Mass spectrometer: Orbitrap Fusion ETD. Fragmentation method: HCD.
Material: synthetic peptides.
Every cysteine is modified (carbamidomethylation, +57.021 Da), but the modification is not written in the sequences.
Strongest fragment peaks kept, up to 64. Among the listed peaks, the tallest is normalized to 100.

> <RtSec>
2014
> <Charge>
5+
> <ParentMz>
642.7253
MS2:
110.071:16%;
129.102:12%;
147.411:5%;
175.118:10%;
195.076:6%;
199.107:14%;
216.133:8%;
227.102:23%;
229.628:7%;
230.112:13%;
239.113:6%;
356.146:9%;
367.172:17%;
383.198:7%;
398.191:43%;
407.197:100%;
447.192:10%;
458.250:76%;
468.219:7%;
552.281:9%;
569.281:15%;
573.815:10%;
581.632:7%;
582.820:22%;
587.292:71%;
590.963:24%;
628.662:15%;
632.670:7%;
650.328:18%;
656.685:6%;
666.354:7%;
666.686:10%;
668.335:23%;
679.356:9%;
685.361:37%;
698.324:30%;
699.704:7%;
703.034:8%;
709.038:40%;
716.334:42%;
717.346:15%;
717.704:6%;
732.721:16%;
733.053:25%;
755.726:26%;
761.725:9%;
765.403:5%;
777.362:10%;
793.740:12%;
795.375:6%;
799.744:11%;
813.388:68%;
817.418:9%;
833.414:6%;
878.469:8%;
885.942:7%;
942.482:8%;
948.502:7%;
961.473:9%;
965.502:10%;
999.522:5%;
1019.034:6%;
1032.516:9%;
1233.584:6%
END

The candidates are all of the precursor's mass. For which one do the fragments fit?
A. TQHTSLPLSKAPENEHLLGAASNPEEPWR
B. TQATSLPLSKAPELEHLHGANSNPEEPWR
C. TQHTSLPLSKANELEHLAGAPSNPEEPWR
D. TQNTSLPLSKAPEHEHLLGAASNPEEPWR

Selected: A, TQHTSLPLSKAPENEHLLGAASNPEEPWR. Matched b and y ion counts: 27 for A, 11 for B, 20 for C and 20 for D.

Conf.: very high, 99%
Annotated peaks: 407.197 (y6++) | 458.250 (y3) | 587.292 (y4) | 813.388 (y6) | 398.191 (y6-H2O++) | 716.334 (y5) | 709.038 (b20+++) | 685.361 (b19+++) | 698.324 (y5-H2O) | 733.053 (b21+++ M+1) | 590.963 (b16+++) | 668.335 (b6) | 227.102 (internal PE) | 582.820 (b11++) | 367.172 (b3) | 110.071 (Imm-H) | 732.721 (b21+++) | 717.346 (y5 M+1) | 569.281 (y15+++) | 628.662 (b17+++) | 199.107 (internal PE-CO) | 230.112 (b2) | 799.744 (b23+++) | 573.815 (b11-H2O++) | 175.118 (y1) | 666.686 (b18+++ M+1) | 965.502 (b9) | 817.418 (b15++) | 356.146 (internal PEE) | 761.725 (b22+++) | 216.133 (internal SK) | 878.469 (b8) | 942.482 (b17++) | 885.942 (b16++) | 383.198 (b7++) | 666.354 (b18+++) | 468.219 (b4) | 229.628 (y3++) | 795.375 (y6-H2O) | 239.113 (internal HT) | 1019.034 (b19-NH3++)